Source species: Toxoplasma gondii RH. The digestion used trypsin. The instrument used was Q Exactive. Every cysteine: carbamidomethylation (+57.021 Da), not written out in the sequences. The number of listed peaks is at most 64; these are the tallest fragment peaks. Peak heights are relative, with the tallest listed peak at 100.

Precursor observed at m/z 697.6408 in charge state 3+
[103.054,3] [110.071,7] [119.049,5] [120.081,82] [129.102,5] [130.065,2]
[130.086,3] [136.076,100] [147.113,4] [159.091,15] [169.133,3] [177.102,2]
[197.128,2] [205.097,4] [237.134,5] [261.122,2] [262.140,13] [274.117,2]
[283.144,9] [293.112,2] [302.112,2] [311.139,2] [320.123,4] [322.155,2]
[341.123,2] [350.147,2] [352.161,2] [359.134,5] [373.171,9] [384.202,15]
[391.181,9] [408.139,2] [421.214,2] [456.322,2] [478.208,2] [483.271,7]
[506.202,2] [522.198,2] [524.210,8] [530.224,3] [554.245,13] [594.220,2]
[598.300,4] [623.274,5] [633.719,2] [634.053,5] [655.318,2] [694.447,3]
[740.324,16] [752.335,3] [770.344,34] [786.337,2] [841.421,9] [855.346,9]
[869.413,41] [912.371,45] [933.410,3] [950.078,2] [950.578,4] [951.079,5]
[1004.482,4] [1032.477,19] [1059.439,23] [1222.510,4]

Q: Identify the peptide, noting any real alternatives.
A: FVHVDGDVYFGDWYEDK
Match probability: 0.99

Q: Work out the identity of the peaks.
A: 147.113 y1; 262.140 y2; 391.181 y3; 554.245 y4; 740.324 y5; 855.346 y6; 912.371 y7; 1059.439 y8; 530.224 y8++; 1222.510 y9; 384.202 b3; 483.271 b4; 598.300 b5; 655.318 b6; 770.344 b7; 869.413 b8; 1032.477 b9; 129.102 y1-H2O; 130.086 y1-NH3; 373.171 y3-H2O; 752.335 b7-H2O; 841.421 a8; 1004.482 a9; 177.102 internal-FG-CO; 205.097 internal-FG; 237.134 internal-VH; 274.117 internal-DW-CO; 283.144 internal-YF-CO; 293.112 internal-YE; 302.112 internal-DW; 311.139 internal-YF; 320.123 internal-FGD; 322.155 internal-WY-CO; 350.147 internal-WY; 352.161 internal-HVD; 359.134 internal-GDW; 408.139 internal-YED; 506.202 internal-FGDW; 522.198 internal-GDWY; 594.220 internal-DWYE; 110.071 H immonium; 120.081 F immonium; 136.076 Y immonium; 159.091 W immonium

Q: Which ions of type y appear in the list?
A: y1, y2, y3, y4, y5, y6, y7, y8 and y9.

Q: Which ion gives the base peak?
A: That's Y immonium at m/z 136.076, in other words the immonium ion of tyrosine.

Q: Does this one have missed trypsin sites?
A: None were missed.